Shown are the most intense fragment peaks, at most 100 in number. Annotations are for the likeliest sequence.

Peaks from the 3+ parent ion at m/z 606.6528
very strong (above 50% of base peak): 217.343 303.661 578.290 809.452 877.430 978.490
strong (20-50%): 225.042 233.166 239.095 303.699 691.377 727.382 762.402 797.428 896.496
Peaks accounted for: 578.290 is y5, 691.377 is y6, 762.402 is y7, 877.430 is y8, 978.490 is y9, 727.382 is b6
Top hit: QRQVQSLTDALNSTTR [0.90]
PTMs: none
Intensity explained: 40%
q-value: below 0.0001
Protein's organism: Streptococcus mutans
Measured neutral mass: 1816.937 Da
Order taken from the database: Q1-S6, N12-R16

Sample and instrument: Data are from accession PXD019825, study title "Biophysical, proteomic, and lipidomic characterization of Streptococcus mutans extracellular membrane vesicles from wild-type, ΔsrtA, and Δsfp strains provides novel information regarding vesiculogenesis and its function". Organism(s): Streptococcus mutans serotype C. Sample details: material: cytoplasmic membrane; medium: Terleckyj defined medium; genotype: wild type. The digestion used trypsin. These spectra were measured on Q Exactive HF.